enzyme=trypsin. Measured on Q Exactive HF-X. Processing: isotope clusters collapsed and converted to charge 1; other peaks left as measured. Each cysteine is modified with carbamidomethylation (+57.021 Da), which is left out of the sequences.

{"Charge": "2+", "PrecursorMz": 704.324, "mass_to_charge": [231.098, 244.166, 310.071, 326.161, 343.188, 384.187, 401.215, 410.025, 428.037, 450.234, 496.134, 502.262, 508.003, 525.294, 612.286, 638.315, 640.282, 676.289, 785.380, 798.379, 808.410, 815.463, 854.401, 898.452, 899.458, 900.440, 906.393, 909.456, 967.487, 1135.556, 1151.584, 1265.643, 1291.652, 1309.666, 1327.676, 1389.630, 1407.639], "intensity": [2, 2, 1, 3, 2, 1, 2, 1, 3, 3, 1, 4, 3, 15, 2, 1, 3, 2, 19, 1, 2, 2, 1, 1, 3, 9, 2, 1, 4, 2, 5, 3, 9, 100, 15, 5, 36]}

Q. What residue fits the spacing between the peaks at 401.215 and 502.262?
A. The spacing comes out at 101.047. That corresponds to threonine (T), residue mass 101.048.

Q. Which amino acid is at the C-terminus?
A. Arginine, symbol R.

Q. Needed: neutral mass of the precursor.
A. With 1.00728 as the proton mass, (m/z − 1.00728) × 2 = 1406.633 Da.

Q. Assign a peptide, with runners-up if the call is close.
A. WRLS(ph)PGETPER
Assignment confidence: 99%

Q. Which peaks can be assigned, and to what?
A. 1407.64 [prec] | 785.38 [y7] | 525.29 [b4-H3PO4] | 502.26 [y4] | 967.49 [y9-H3PO4] | 326.16 [b2-NH3] | 808.41 [b7-H3PO4] | 343.19 [b2] | 401.22 [y3] | 906.39 [b7] | 1135.56 [b10-H3PO4] | 854.40 [y8-H3PO4] | 384.19 [y3-NH3] | 909.46 [b8-H3PO4]

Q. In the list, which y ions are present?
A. y3, y4 and y7.